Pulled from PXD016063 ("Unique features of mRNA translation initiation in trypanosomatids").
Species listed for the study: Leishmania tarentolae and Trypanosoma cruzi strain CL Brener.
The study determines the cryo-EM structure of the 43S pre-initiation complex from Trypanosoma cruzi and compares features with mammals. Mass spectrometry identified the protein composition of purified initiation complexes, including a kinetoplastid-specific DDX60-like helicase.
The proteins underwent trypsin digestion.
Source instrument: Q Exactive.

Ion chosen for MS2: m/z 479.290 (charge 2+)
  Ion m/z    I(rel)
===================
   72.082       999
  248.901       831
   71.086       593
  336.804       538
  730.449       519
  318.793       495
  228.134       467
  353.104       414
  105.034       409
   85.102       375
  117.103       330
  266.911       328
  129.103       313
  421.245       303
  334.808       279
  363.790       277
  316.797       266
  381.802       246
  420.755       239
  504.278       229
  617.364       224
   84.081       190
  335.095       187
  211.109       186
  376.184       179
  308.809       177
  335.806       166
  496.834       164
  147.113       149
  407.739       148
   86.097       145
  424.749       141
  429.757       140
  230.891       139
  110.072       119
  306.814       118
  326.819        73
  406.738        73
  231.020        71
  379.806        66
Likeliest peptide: VQLIKNDK
Match confidence: 0.99
Next best: none
Chemical formula: C42H76N12O13 | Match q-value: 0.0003 | Protein's organism: Trypanosoma cruzi
What each peak is: imm V = 72.082 | imm K-NH3 = 84.081 | imm L/I = 86.097 | y1-H2O = 129.103 | y1 = 147.113 | b2-NH3 = 211.109 | b2 = 228.134 | y3 = 376.184 | y7-H2O²⁺ = 420.755 | y7-NH3²⁺ = 421.245 | y7²⁺ = 429.757 | y4 = 504.278 | y5 = 617.364 | y6 = 730.449